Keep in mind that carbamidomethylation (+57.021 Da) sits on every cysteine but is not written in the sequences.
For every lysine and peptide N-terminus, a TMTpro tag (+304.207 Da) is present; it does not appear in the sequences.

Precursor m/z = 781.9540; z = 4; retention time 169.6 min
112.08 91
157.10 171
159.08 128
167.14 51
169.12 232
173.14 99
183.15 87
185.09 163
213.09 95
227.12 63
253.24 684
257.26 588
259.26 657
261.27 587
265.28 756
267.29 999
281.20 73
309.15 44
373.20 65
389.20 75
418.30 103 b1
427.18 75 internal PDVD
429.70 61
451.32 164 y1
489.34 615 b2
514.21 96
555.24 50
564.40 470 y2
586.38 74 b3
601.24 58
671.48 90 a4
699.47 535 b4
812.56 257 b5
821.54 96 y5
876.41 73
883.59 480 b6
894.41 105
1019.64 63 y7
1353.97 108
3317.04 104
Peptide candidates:
1. LAPLLAPPVPDVDSSLESPTGSLLK - 90%
Modified residues: only the fixed ones
Formula: C130[13C]14H240N28[15N]4O43
Mass error: -1.9 ppm
Matched intensity: 32%
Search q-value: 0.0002
Measured neutral mass: 3123.787 Da

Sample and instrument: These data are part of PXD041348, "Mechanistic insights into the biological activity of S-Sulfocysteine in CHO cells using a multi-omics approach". Sample species: Cricetulus griseus. Conditions of this sample: run type: fraction series; strain: CHO-K1 GS; material: cells; extract: tryptic peptides, high pH reversed-phase fraction; fraction: fraction 3. The protein sample was treated with trypsin for digestion. These spectra were measured on timsTOF Pro.